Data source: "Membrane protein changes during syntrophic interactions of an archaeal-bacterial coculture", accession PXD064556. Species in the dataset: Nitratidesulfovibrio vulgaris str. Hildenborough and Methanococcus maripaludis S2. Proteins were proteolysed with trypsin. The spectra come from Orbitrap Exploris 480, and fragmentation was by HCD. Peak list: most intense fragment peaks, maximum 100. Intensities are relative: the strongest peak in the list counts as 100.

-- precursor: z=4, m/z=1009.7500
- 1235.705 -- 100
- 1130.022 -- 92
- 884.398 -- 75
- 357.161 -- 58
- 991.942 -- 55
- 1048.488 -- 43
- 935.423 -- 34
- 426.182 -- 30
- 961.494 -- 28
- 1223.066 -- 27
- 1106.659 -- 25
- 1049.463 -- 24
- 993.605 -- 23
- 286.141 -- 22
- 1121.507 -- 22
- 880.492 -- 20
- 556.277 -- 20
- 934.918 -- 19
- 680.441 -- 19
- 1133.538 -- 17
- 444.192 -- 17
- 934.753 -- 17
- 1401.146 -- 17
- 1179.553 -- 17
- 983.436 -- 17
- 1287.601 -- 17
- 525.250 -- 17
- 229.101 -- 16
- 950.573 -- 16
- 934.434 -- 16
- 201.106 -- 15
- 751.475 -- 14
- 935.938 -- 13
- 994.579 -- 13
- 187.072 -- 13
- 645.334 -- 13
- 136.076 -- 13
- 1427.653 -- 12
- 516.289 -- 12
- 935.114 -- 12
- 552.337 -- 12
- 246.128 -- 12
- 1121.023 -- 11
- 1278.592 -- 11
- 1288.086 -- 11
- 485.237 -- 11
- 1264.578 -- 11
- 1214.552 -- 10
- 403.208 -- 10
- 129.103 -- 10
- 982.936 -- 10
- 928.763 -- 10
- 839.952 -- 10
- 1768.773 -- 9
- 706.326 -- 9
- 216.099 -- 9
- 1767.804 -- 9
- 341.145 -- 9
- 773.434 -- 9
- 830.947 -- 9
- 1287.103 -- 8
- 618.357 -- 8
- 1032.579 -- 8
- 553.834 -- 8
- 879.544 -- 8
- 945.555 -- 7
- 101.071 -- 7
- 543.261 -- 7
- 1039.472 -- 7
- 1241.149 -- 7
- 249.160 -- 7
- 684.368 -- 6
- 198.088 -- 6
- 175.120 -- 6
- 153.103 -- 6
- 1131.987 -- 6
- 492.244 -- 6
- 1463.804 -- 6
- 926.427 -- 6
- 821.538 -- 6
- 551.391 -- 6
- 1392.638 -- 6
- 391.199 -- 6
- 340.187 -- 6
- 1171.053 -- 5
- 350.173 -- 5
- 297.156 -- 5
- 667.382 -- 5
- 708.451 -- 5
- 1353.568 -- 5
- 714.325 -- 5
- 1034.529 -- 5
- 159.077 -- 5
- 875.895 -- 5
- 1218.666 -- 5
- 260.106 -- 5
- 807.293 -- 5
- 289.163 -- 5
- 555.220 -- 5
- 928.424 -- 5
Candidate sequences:
1. DAVAQAKPVLLEPMQSVYINTPQDYMGDGMKEINNR [confident, 99%]
Mods: none
Chemical formula: C174H279N47O57S3
Monoisotopic mass: 4034.9540 Da
Matched intensity: 75%
Protein match: Elongation factor 2 (fusA, Q6LXI2)
Residues: 619-654
Species: Methanococcus maripaludis
Order not fixed by the main ion series: D1-A2, A4-Q5, P8-V9, P13-M14, P22-D24, G27-D28, G29-M30
Explained peaks:
  175.120 y1
  289.163 y2
  403.208 y3
  516.289 y4
  645.334 y5
  773.434 y6
  961.494 y8
  1133.538 y10
  1264.578 y11
  1427.653 y12
  714.325 y12^2+
  1767.804 y15
  884.398 y15^2+
  934.918 y16^2+
  991.942 y17^2+
  1048.488 y18^2+
  1130.022 y19^2+
  1179.553 y20^2+
  1223.066 y21^2+
  1287.103 y22^2+
  1401.146 y24^2+
  934.434 y24^3+
  187.072 b2
  286.141 b3
  485.237 b5
  556.277 b6
  684.368 b7
  880.492 b9
  1106.659 b11
  553.834 b11^2+
  1235.705 b12
  618.357 b12^2+
  1463.804 b14
  839.952 b16^2+
  875.895 y15-NH3^2+
  982.936 y17-H2O^2+
  983.436 y17-NH3^2+
  1039.472 y18-H2O^2+
  1121.023 y19-H2O^2+
  1121.507 y19-NH3^2+
  1171.053 y20-NH3^2+
  1214.552 y21-NH3^2+
  1278.592 y22-NH3^2+
  1392.638 y24-NH3^2+
  1218.666 b12-NH3
  830.947 b16-H2O^2+
  159.077 a2
  198.088 internal-QS-H2O
  201.106 internal-PM-CO
  216.099 internal-QS
  229.101 internal-PM
  260.106 internal-MQ
  340.187 internal-LEP
  341.145 internal-PQD
  350.173 internal-SVY
  357.161 internal-PMQ
  391.199 internal-YIN
  444.192 internal-PMQS
  492.244 internal-YINT
  543.261 internal-PMQSV
  706.326 internal-PMQSVY
  101.071 immonium Q
  136.076 immonium Y
  935.423 y16^2+ 13C
  1287.601 y22^2+ 13C